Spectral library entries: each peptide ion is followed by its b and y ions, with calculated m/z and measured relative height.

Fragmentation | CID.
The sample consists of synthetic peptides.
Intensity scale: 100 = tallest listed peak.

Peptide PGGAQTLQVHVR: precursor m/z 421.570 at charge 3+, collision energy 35
Masse 155.08 Int. 6.00 b2+
Masse 175.12 Int. 11.00 y1+
Masse 206.13 Int. 13.00 y3++
Masse 212.10 Int. 4.00 b3+
Masse 255.66 Int. 12.00 y4++
Masse 274.19 Int. 17.00 y2+
Masse 283.14 Int. 6.00 b4+
Masse 319.69 Int. 8.00 y5++
Masse 376.23 Int. 11.00 y6++
Masse 411.20 Int. 64.99 b5+
Masse 426.76 Int. 4.00 y7++
Masse 490.79 Int. 5.00 y8++
Masse 495.26 Int. 45.00 b10++
Masse 510.31 Int. 72.02 y4+
Masse 512.25 Int. 41.99 b6+
Masse 526.30 Int. 3.00 y9++
Masse 544.80 Int. 8.00 b11++
Masse 554.81 Int. 22.00 y10++
Masse 583.33 Int. 100.00 y11++
Masse 625.33 Int. 11.00 b7+
Masse 638.37 Int. 91.02 y5+
Masse 751.46 Int. 7.00 y6+
Masse 753.39 Int. 14.00 b8+
Masse 852.46 Int. 9.00 b9+

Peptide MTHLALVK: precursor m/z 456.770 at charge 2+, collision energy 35
Masse 147.11 Int. 4.00 y1+
Masse 233.10 Int. 5.00 b2+
Masse 246.18 Int. 3.00 y2+
Masse 340.73 Int. 100.00 y6++
Masse 359.27 Int. 3.00 y3+
Masse 370.15 Int. 7.00 b3+
Masse 391.25 Int. 22.00 y7++
Masse 430.30 Int. 17.00 y4+
Masse 483.24 Int. 3.00 b4+
Masse 543.39 Int. 18.99 y5+
Masse 554.28 Int. 3.00 b5+
Masse 667.36 Int. 6.00 b6+
Masse 680.45 Int. 30.00 y6+
Masse 766.43 Int. 11.00 b7+
Masse 781.49 Int. 11.00 y7+

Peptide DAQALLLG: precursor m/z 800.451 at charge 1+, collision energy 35
Masse 499.25 Int. 6.00 b5+
Masse 612.34 Int. 35.01 b6+
Masse 685.42 Int. 1.00 y7+
Masse 725.42 Int. 100.00 b7+

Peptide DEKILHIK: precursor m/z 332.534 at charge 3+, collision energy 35
Masse 130.60 Int. 11.12 y2++
Masse 147.11 Int. 14.82 y1+
Masse 199.13 Int. 25.94 y3++
Masse 245.08 Int. 22.23 b2+
Masse 255.67 Int. 11.12 y4++
Masse 260.20 Int. 22.23 y2+
Masse 300.17 Int. 7.41 b5++
Masse 312.22 Int. 22.23 y5++
Masse 368.70 Int. 25.94 b6++
Masse 373.17 Int. 3.70 b3+
Masse 376.26 Int. 100.00 y6++
Masse 397.26 Int. 33.34 y3+
Masse 425.25 Int. 14.82 b7++
Masse 440.78 Int. 25.94 y7++
Masse 486.26 Int. 18.52 b4+
Masse 510.34 Int. 11.12 y4+
Masse 623.42 Int. 7.41 y5+

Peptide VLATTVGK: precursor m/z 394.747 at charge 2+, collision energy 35
Masse 213.16 Int. 39.99 b2+
Masse 284.20 Int. 4.00 b3+
Masse 345.21 Int. 8.00 y7++
Masse 385.24 Int. 18.99 b4+
Masse 404.25 Int. 2.00 y4+
Masse 505.30 Int. 7.00 y5+
Masse 576.34 Int. 100.00 y6+
Masse 689.42 Int. 6.00 y7+

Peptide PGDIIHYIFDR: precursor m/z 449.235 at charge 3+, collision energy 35
Masse 155.08 Int. 3.00 b2+
Masse 175.12 Int. 18.01 y1+
Masse 270.11 Int. 20.00 b3+
Masse 290.15 Int. 2.00 y2+
Masse 317.17 Int. 95.02 b6++
Masse 357.18 Int. 7.00 y5++
Masse 383.19 Int. 22.00 b4+
Masse 398.70 Int. 68.02 b7++
Masse 425.71 Int. 46.00 y6++
Masse 437.21 Int. 56.98 y3+
Masse 455.25 Int. 4.00 b8++
Masse 482.26 Int. 13.00 y7++
Masse 496.28 Int. 35.01 b5+
Masse 528.78 Int. 2.00 b9++
Masse 538.80 Int. 17.00 y8++
Masse 550.30 Int. 77.00 y4+
Masse 586.29 Int. 37.99 b10++
Masse 596.31 Int. 54.98 y9++
Masse 624.82 Int. 100.00 y10++
Masse 633.34 Int. 38.99 b6+
Masse 713.36 Int. 87.01 y5+
Masse 796.40 Int. 7.00 b7+
Masse 850.42 Int. 7.00 y6+
Masse 909.48 Int. 2.00 b8+
Masse 963.50 Int. 2.00 y7+

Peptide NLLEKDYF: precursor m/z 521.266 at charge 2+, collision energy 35
Masse 166.09 Int. 8.00 y1+
Masse 228.13 Int. 29.00 b2+
Masse 329.15 Int. 3.00 y2+
Masse 341.22 Int. 26.00 b3+
Masse 407.70 Int. 4.00 y6++
Masse 438.73 Int. 3.00 b7++
Masse 464.24 Int. 7.00 y7++
Masse 470.26 Int. 5.00 b4+
Masse 572.27 Int. 8.00 y4+
Masse 701.31 Int. 49.00 y5+
Masse 713.38 Int. 4.00 b6+
Masse 814.40 Int. 100.00 y6+
Masse 876.45 Int. 27.00 b7+

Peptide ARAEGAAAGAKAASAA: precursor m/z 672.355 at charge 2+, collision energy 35
Masse 228.15 Int. 3.00 b2+
Masse 299.18 Int. 4.00 b3+
Masse 319.16 Int. 1.00 y4+
Masse 359.20 Int. 1.00 y9++
Masse 390.20 Int. 2.00 y5+
Masse 413.71 Int. 2.00 b10++
Masse 428.23 Int. 21.00 b4+
Masse 430.24 Int. 4.00 y11++
Masse 477.76 Int. 35.01 b11++
Masse 485.25 Int. 8.00 b5+
Masse 513.28 Int. 56.01 b12++
Masse 518.29 Int. 2.00 y6+
Masse 523.27 Int. 3.00 y13++
Masse 548.80 Int. 15.00 b13++
Masse 556.28 Int. 42.99 b6+
Masse 589.33 Int. 9.00 y7+
Masse 592.31 Int. 38.99 b14++
Masse 627.32 Int. 96.00 b7+
Masse 636.84 Int. 24.00 y15++
Masse 698.36 Int. 1.00 b8+
Masse 717.39 Int. 6.00 y9+
Masse 755.38 Int. 100.00 b9+
Masse 788.43 Int. 4.00 y10+
Masse 826.42 Int. 3.00 b10+
Masse 859.46 Int. 2.00 y11+
Masse 916.48 Int. 13.00 y12+
Masse 954.51 Int. 26.00 b11+
Masse 1025.55 Int. 16.00 b12+
Masse 1116.56 Int. 5.00 y14+

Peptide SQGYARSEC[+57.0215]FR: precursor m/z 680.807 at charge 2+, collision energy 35
Masse 216.10 Int. 11.00 b2+
Masse 273.12 Int. 15.00 b3+
Masse 322.19 Int. 10.00 y2+
Masse 332.16 Int. 4.00 b6++
Masse 349.65 Int. 1.00 y5++
Masse 427.70 Int. 3.00 y6++
Masse 436.18 Int. 3.00 b4+
Masse 440.20 Int. 1.00 b8++
Masse 463.22 Int. 6.00 y7++
Masse 482.22 Int. 79.98 y3+
Masse 507.22 Int. 4.00 b5+
Masse 544.75 Int. 6.00 y8++
Masse 573.26 Int. 18.99 y9++
Masse 593.75 Int. 4.00 b10++
Masse 611.26 Int. 18.01 y4+
Masse 637.29 Int. 11.00 y10++
Masse 663.32 Int. 100.00 b6+
Masse 698.29 Int. 68.02 y5+
Masse 750.35 Int. 9.00 b7+
Masse 854.39 Int. 2.00 y6+
Masse 879.40 Int. 89.99 b8+
Masse 925.43 Int. 3.00 y7+
Masse 1039.43 Int. 20.00 b9+
Masse 1145.52 Int. 2.00 y9+
Masse 1186.49 Int. 33.01 b10+

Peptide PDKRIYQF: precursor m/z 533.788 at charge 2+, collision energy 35
Masse 166.09 Int. 3.00 y1+
Masse 213.09 Int. 9.00 b2+
Masse 294.14 Int. 3.00 y2+
Masse 341.18 Int. 2.00 b3+
Masse 363.70 Int. 1.00 y5++
Masse 387.22 Int. 5.00 b6++
Masse 427.75 Int. 100.00 y6++
Masse 451.25 Int. 41.99 b7++
Masse 457.21 Int. 4.00 y3+
Masse 485.26 Int. 5.00 y7++
Masse 497.28 Int. 5.00 b4+
Masse 610.37 Int. 4.00 b5+
Masse 726.39 Int. 4.00 y5+
Masse 773.43 Int. 10.00 b6+
Masse 854.49 Int. 12.00 y6+
Masse 901.49 Int. 4.00 b7+
Masse 969.52 Int. 3.00 y7+

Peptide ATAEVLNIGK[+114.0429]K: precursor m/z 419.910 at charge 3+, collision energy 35
Masse 173.09 Int. 9.00 b2+
Masse 223.64 Int. 2.00 y3++
Masse 280.18 Int. 3.00 y4++
Masse 337.20 Int. 6.00 y5++
Masse 373.17 Int. 2.00 b4+
Masse 389.25 Int. 3.00 y2+
Masse 393.75 Int. 13.00 y6++
Masse 443.28 Int. 13.00 y7++
Masse 446.27 Int. 21.00 y3+
Masse 472.24 Int. 4.00 b5+
Masse 507.80 Int. 15.00 y8++
Masse 543.32 Int. 100.00 y9++
Masse 559.36 Int. 5.00 y4+
Masse 585.32 Int. 3.00 b6+
Masse 593.84 Int. 7.00 y10++
Masse 673.40 Int. 4.00 y5+
Masse 699.37 Int. 5.00 b7+
Masse 786.48 Int. 1.00 y6+

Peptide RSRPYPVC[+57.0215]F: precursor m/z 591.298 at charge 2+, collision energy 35
Masse 244.14 Int. 6.90 b2+
Masse 249.15 Int. 3.45 b4++
Masse 326.12 Int. 100.00 y2+
Masse 330.68 Int. 8.62 b5++
Masse 379.21 Int. 15.52 b6++
Masse 400.24 Int. 46.56 b3+
Masse 425.19 Int. 12.07 y3+
Masse 428.74 Int. 55.18 b7++
Masse 508.76 Int. 96.53 b8++
Masse 513.25 Int. 1.72 y8++
Masse 522.24 Int. 82.76 y4+
Masse 660.36 Int. 20.69 b5+
Masse 685.30 Int. 6.90 y5+
Masse 757.41 Int. 1.72 b6+
Masse 782.35 Int. 53.47 y6+
Masse 856.48 Int. 6.90 b7+
Masse 938.46 Int. 12.07 y7+
Masse 1016.51 Int. 1.72 b8+
Masse 1025.49 Int. 25.85 y8+

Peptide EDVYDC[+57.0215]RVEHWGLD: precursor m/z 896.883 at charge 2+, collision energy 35
Masse 344.15 Int. 2.38 b3+
Masse 490.23 Int. 16.66 y4+
Masse 506.25 Int. 4.76 y8++
Masse 507.21 Int. 7.14 b4+
Masse 519.22 Int. 4.76 b8++
Masse 583.74 Int. 7.14 b9++
Masse 586.27 Int. 21.42 y9++
Masse 622.24 Int. 21.42 b5+
Masse 627.29 Int. 16.66 y5+
Masse 643.78 Int. 4.76 y10++
Masse 652.27 Int. 33.33 b10++
Masse 725.31 Int. 14.28 y11++
Masse 745.31 Int. 83.35 b11++
Masse 756.33 Int. 11.90 y6+
Masse 773.82 Int. 61.91 b12++
Masse 774.85 Int. 64.31 y12++
Masse 782.27 Int. 33.33 b6+
Masse 830.36 Int. 100.00 b13++
Masse 832.36 Int. 26.20 y13++
Masse 855.40 Int. 7.14 y7+
Masse 938.37 Int. 4.76 b7+
Masse 1011.50 Int. 4.76 y8+
Masse 1037.44 Int. 14.28 b8+
Masse 1166.48 Int. 19.04 b9+
Masse 1171.53 Int. 19.04 y9+
Masse 1286.56 Int. 9.52 y10+
Masse 1303.54 Int. 30.96 b10+
Masse 1449.62 Int. 2.38 y11+